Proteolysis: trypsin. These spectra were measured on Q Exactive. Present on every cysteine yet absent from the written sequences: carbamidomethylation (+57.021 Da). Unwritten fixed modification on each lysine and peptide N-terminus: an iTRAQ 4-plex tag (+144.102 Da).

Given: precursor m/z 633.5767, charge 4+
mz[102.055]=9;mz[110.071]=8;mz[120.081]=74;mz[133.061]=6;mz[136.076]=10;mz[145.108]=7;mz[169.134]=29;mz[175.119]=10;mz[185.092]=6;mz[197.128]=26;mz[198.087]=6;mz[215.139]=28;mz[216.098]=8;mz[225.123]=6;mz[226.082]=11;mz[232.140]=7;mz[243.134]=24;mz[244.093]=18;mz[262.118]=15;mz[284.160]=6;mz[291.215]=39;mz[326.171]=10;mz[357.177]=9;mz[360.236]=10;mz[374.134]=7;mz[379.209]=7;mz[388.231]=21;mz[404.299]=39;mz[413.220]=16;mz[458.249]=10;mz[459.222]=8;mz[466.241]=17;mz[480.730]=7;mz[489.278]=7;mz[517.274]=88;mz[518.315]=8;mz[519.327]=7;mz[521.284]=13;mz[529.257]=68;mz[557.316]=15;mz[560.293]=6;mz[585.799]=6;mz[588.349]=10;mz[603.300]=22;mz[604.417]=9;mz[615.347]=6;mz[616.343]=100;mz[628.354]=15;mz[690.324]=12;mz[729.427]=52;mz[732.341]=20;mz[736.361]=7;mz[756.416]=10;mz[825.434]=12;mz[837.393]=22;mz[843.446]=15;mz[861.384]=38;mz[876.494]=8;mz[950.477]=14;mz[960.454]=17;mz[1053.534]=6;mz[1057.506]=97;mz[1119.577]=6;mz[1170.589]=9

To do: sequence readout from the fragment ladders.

Given a precursor m/z of 633.5767 and a charge of 4+, the neutral mass equals 2530.278 Da.

The y-ion series, read from the C-terminus, with a start of 19.018 (water plus a proton):
y1 175.119: +156.101 = R
y3 379.209: +204.090 = a gap consistent with F + G
y4 466.241: +87.032 = S
y5 603.300: +137.059 = H
y6 732.341: +129.041 = E
y7 861.384: +129.043 = E
y8 960.454: +99.070 = V
y9 1057.506: +97.052 = P
y10 1170.589: +113.083 = L/I
Mass difference, last y ion to MH+: 1360.70 = a gap of unknown composition

b series, read from the N-terminus, starting from a proton (1.007):
b1 232.140: +231.133 = S with the terminal +144.10
b ion 388.231: +156.091 = a gap consistent with R, or G + V
b ion 517.274: +129.043 = E
b ion 616.343: +99.069 = V
b ion 729.427: +113.084 = L/I
b ion 876.494: +147.067 = F
b ion 1119.577: +243.083 = a gap consistent with D + Q, or E + N, or G + W

Joining the ladders at b 1119.577 and y 1170.589: 242.13 = a gap consistent with E + L/I

Result: S<gap 156.091>EVLF<gap 243.083><gap 242.13>LPVEEHS<gap 204.090>R, incomplete where a mass is shown. L = Leu or Ile.

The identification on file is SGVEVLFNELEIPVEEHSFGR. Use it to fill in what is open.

GV accounts for the 156.091 gap (calc. 156.090).
NE accounts for the 243.083 gap (calc. 243.086).
LE accounts for the 242.13 gap (calc. 242.127).
FG accounts for the 204.090 gap (calc. 204.090).
Calculated mass 2530.283 Da; observed 2530.278 Da.

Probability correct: 0.99
Peak labels: 175.119 [y1], 379.209 [y3], 466.241 [y4], 603.300 [y5], 732.341 [y6], 861.384 [y7], 960.454 [y8], 480.730 [y8++], 1057.506 [y9], 529.257 [y9++], 1170.589 [y10], 585.799 [y10++], 232.140 [b1], 388.231 [b3], 517.274 [b4], 616.343 [b5], 729.427 [b6], 876.494 [b7], 1119.577 [b9], 360.236 [a3], 489.278 [a4], 588.349 [a5], 169.134 [internal PV-CO], 197.128 [internal PV], 215.139 [internal EL-CO], 216.098 [internal NE-CO], 225.123 [internal EL-H2O], 226.082 [internal NE-H2O], 243.134 [internal EL], 244.093 [internal NE], 262.118 [internal FN], 326.171 [internal PVE], 357.177 [internal NEL], 102.055 [Imm-E], 110.071 [Imm-H], 120.081 [Imm-F], 145.108 [intact tag]